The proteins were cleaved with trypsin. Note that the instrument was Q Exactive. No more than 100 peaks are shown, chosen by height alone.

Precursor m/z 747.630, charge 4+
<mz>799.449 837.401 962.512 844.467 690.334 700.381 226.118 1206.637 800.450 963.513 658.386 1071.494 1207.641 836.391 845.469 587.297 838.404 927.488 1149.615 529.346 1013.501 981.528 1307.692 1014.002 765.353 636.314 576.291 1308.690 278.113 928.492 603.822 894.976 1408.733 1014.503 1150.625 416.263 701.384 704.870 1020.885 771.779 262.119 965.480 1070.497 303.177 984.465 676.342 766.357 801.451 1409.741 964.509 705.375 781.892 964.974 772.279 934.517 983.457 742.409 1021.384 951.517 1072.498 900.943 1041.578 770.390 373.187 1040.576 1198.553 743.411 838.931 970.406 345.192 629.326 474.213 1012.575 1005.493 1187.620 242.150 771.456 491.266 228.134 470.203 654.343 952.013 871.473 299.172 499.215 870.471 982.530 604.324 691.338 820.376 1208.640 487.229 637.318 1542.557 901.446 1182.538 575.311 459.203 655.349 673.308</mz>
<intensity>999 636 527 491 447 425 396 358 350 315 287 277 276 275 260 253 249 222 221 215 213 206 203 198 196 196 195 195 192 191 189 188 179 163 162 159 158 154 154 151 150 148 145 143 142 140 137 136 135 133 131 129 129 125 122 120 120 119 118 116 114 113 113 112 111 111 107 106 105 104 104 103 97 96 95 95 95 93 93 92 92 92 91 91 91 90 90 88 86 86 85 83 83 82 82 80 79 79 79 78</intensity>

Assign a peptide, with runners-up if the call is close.
1. KGC[+57.0215]QLLVYPGAFNMTTGPAHWELLQR - very strong, 99%

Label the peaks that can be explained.
226.12 (int PGA) | 242.15 (int QL) | 262.12 (int FN) | 303.18 (y2) | 373.19 (int PGAF) | 416.26 (y3) | 459.20 (int GC[+57.0215]QL) | 474.21 (b4) | 487.23 (int PGAFN) | 491.27 (y7^2) | 529.35 (y4) | 575.31 (y9^2) | 587.30 (b5) | 603.82 (y10^2) | 604.32 (y10^2 13C) | 654.34 (y11^2) | 658.39 (y5) | 700.38 (b6) | 701.38 (b6 13C) | 704.87 (y12^2) | 705.38 (y12^2 13C) | 770.39 (y13^2) | 771.46 (a7) | 799.45 (b7) | 800.45 (b7 13C) | 801.45 (b7 13C2) | 844.47 (y6) | 845.47 (y6 13C) | 900.94 (y15^2) | 901.45 (y15^2 13C) | 934.52 (a8) | 962.51 (b8) | 963.51 (b8 13C) | 964.51 (b8 13C2) | 964.97 (y17^2) | 965.48 (y17^2 13C) | 981.53 (y7) | 982.53 (y7 13C) | 1013.50 (y18^2) | 1014.00 (y18^2 13C) | 1014.50 (y18^2 13C2) | 1149.62 (y9) | 1150.63 (y9 13C) | 1187.62 (b11) | 1206.64 (y10) | 1207.64 (y10 13C) | 1208.64 (y10 13C2) | 1307.69 (y11) | 1308.69 (y11 13C) | 1408.73 (y12) | 1409.74 (y12 13C)

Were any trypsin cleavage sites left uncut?
It contains 1, located after K1.

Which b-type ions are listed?
b4, b5, b6, b7, b8 and b11.

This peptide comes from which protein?
omega-amidase (A0A8P4GG50), residues 185 to 210; number of other genes with the same peptide: 2.